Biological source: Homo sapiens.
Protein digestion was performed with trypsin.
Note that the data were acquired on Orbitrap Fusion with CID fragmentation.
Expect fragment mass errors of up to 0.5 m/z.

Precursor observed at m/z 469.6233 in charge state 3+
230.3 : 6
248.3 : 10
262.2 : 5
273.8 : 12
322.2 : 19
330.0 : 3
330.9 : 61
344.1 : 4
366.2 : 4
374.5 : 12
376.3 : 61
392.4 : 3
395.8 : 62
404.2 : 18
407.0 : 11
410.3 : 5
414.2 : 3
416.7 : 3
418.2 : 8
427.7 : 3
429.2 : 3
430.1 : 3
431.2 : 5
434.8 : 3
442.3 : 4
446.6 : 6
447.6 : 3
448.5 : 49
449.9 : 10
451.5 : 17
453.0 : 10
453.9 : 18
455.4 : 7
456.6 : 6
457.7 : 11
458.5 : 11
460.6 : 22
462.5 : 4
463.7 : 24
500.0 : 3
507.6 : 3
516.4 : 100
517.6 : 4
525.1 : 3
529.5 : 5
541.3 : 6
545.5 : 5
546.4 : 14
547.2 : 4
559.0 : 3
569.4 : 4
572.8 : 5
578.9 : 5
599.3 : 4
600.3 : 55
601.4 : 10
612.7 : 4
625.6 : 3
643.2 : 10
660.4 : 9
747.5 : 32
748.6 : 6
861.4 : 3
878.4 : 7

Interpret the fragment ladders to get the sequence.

Precursor neutral mass is 1405.848 Da (m/z 469.6233, charge state 3+).

y ions read from the C-terminal end; the starting point is water plus a proton (19.018):
y1 376.3: +357.3 = K(+229.16)
y 546.4: +170.1 = a gap (could be A + V, or G + L/I, in either order)
y 660.4: +114.0 = N
y 878.4: +218.0 = a gap (could be A + F, or A + M(+15.99), or M + S, in either order)
End of the y ladder to MH+: 528.5 = a gap (could be L/I + W, after taking off the terminal +229.16, in either order)

b ions: N-terminus first, starting mass one proton (1.007):
b 600.3: +599.3 = a stretch that the mass alone does not identify
b 747.5: +147.2 = F
b 861.4: +113.9 = N
How far from the last b ion to MH+ minus water? 527.4 = a stretch that the mass alone does not identify

Joining the ladders at b 600.3 and y 878.4: 70.8 = A

Result: [gap 528.5]AFN[gap 170.1]K[TMT6plex], incomplete where a mass is shown.

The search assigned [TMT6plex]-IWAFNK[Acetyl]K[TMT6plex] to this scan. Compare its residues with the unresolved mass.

528.5 = [TMT6plex]-IW (calculated 528.326)
170.1 = K[Acetyl] (calculated 170.106)
Calculated mass 1405.849 Da; observed 1405.848 Da.

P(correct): 0.95
Fragment ions:
m/z 376.3: y1 +K[TMT6plex]
m/z 546.4: y2 +K[Acetyl]
m/z 273.8: y2++
m/z 660.4: y3 +N
m/z 330.9: y3++
m/z 404.2: y4++ +F
m/z 878.4: y5 +A
m/z 600.3: b3 +[TMT6plex]-IWA
m/z 747.5: b4 +F
m/z 374.5: b4++
m/z 861.4: b5 +N
m/z 516.4: b6++ +K[Acetyl]
m/z 463.7: prec-H2O+++
m/z 547.2: y2 13C
m/z 601.4: b3 13C
m/z 748.6: b4 13C